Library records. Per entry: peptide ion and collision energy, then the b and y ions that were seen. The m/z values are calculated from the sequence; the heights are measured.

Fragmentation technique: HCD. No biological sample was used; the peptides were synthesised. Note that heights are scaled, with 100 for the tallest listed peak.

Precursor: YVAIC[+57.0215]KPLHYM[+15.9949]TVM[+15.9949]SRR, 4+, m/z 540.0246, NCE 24
263.139 16 b2
334.176 4 b3
538.255 2 y8++
570.946 13 y13+++
608.641 11 y14+++
632.320 100 y15+++
665.343 9 y16+++
711.853 7 y11++
855.915 2 y13++

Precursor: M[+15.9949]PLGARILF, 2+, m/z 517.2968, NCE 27
166.086 23 y1
245.095 27 b2
279.170 9 y2
321.673 3 b6++
358.180 29 b3
378.215 14 b7++
395.253 2 y7++
415.201 2 b4
434.757 31 b8++
443.779 25 y8++
486.238 1 b5
548.355 5 y4
619.393 10 y5
642.339 3 b6
676.414 100 y6
755.423 8 b7
789.498 49 y7
868.507 9 b8
886.551 34 y8

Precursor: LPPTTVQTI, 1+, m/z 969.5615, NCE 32
132.102 2 y1
211.144 29 b2
233.150 1 y2
308.197 5 b3
361.208 4 y3
409.245 8 b4
510.292 13 b5
561.324 1 y5
609.361 39 b6
737.419 22 b7
759.425 13 y7
838.467 25 b8
856.477 100 y8

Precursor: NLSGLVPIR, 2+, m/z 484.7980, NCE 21
175.119 1 y1
228.134 53 b2
315.166 19 b3
371.235 1 y7++
385.256 27 y3
427.777 6 y8++
484.324 38 y4
584.340 7 b6
597.408 11 y5
654.430 52 y6
741.462 100 y7

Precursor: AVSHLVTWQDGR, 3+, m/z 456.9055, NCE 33
171.113 11 b2
175.119 16 y1
232.140 100 y2
238.117 2 y4++
258.145 1 b3
331.156 3 y5++
347.167 61 y3
395.204 25 b4
475.226 79 y4
508.288 44 b5
556.286 2 y9++
599.802 3 y10++
607.356 25 b6
649.336 2 y11++
661.305 31 y5
708.404 16 b7
762.353 18 y6
861.421 10 y7
894.483 1 b8
974.505 9 y8

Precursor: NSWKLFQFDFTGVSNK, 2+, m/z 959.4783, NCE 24
147.113 27 y1
261.156 27 y2
348.188 73 y3
388.162 55 b3
504.278 27 y5
516.257 27 b4
605.325 36 y6
629.341 82 b5
752.394 45 y7
765.901 45 y13++
776.409 36 b6
858.941 27 y14++
867.421 45 y8
902.457 27 y15++
904.468 27 b7
1014.489 45 y9
1051.536 18 b8
1142.548 73 y10
1166.563 27 b9
1289.616 100 y11
1402.700 91 y12
1530.795 27 y13
1570.769 18 b13

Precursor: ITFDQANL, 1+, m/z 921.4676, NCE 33
215.139 100 b2
246.145 34 y2
317.182 24 y3
362.207 12 b3
445.241 13 y4
477.234 84 b4
560.267 13 y5
605.293 42 b5
676.330 43 b6
790.373 15 b7

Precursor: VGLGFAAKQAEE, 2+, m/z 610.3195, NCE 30
148.060 54 y1
157.097 28 b2
270.181 23 b3
277.103 16 y2
327.203 22 b4
348.140 4 y3
373.688 2 y7++
436.753 7 b9++
447.222 7 y8++
472.272 6 b10++
474.271 15 b5
476.199 14 y4
532.275 5 y10++
536.793 6 b11++
545.308 11 b6
604.294 45 y5
616.345 10 b7
675.331 65 y6
744.440 8 b8
746.368 100 y7
872.499 18 b9
893.436 38 y8
943.536 35 b10
950.458 98 y9
1063.542 9 y10
1072.579 19 b11
1120.563 24 y11

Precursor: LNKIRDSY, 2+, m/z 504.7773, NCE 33
182.081 27 y1
228.134 15 b2
269.113 8 y2
356.229 4 b3
370.724 7 b6++
391.214 30 y6++
448.235 54 y7++
469.313 4 b4
540.241 34 y4
653.325 98 y5
740.441 7 b6
781.420 100 y6
827.473 4 b7
895.463 49 y7

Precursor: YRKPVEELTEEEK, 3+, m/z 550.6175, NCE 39
147.113 73 y1
203.103 23 y3++
224.637 8 b3++
273.163 26 b4++
276.155 71 y2
318.148 3 y5++
320.172 65 b2
322.698 14 b5++
374.690 2 y6++
405.198 38 y3
448.267 100 b3
451.740 36 b7++
508.282 15 b8++
534.241 38 y4
545.319 7 b4
558.806 5 b9++
623.327 6 b10++
635.288 85 y5
644.388 28 b5
687.849 2 b11++
743.891 2 y12++
748.372 32 y6
773.430 24 b6
877.415 19 y7
902.473 30 b7
1006.458 13 y8
1015.557 6 b8
1105.526 3 y9
1116.605 3 b9
1245.647 4 b10
1374.690 2 b11